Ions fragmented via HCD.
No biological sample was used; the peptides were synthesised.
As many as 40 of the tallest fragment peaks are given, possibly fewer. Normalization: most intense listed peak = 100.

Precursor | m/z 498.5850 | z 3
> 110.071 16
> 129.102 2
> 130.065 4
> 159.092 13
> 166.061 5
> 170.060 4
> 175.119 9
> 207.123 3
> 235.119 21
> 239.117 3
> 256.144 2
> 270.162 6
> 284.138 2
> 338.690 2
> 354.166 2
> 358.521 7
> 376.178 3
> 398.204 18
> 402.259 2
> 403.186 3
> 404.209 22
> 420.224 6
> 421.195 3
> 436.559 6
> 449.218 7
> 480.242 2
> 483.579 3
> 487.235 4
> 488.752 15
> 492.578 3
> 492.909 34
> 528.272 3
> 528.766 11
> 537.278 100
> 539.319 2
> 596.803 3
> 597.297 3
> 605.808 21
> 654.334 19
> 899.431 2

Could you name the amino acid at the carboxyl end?
That is arginine (R).

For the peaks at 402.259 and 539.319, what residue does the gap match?
The separation is 137.060, consistent with histidine (H) at residue mass 137.059.

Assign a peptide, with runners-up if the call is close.
WPHPHYHHARR (prob. 0.99)

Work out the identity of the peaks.
110.07 [Imm-H] | 159.09 [Imm-W] | 175.12 [y1] | 207.12 [internal-PH-CO] | 235.12 [internal-PH] | 256.14 [a2] | 270.16 [y4^2+] | 284.14 [b2] | 338.69 [y5^2+] | 358.52 [y8^3+] | 402.26 [y3] | 403.19 [b3-H2O] | 404.21 [y9^3+] | 420.22 [y6^2+] | 421.20 [b3] | 436.56 [y10^3+] | 480.24 [y7-NH3^2+] | 488.75 [y7^2+] | 492.58 [parent-H2O^3+] | 492.91 [parent-NH3^3+] | 528.77 [y8-NH3^2+] | 537.28 [y8^2+] | 539.32 [y4] | 597.30 [y9-NH3^2+] | 605.81 [y9^2+] | 654.33 [y10^2+]